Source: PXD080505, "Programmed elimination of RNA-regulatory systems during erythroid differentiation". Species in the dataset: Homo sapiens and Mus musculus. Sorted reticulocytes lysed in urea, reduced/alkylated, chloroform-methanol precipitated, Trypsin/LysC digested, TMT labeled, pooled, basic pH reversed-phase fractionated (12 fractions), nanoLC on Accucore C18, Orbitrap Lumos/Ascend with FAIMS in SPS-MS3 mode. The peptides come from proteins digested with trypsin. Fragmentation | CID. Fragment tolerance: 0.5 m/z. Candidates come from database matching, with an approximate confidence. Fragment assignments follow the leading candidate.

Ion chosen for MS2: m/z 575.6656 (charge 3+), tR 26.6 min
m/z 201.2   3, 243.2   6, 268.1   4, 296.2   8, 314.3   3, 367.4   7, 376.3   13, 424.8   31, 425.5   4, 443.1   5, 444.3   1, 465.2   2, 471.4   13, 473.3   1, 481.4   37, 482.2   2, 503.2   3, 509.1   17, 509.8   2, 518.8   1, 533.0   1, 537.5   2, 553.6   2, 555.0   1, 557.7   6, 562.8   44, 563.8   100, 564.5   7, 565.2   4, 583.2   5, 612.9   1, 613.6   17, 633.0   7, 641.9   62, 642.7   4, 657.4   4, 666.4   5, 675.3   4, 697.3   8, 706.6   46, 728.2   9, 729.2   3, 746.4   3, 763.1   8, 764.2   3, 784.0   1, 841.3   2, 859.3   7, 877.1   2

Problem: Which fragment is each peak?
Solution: y1 at 376.3 | y2²⁺ at 367.4 | y3²⁺ at 424.8 | y4²⁺ at 481.4 | y5²⁺ at 562.8 | y6²⁺ at 613.6 | y7²⁺ at 641.9 | y8²⁺ at 706.6 | y8³⁺ at 471.4 | y9²⁺ at 763.1 | y9³⁺ at 509.1 | b2 at 201.2 | b3 at 314.3 | b4 at 443.1 | b10²⁺ at 675.3 | y8-H2O²⁺ at 697.3 | b3-H2O at 296.2 | b6-H2O at 583.2 | b7-H2O at 746.4

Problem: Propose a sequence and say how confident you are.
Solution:
1) EAIEGTYIDK(tmt)K(tmt) [0.99]

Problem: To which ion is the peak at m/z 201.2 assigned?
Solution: That's b2 at m/z 201.2, in other words the first 2 residues (EA), charge 1+.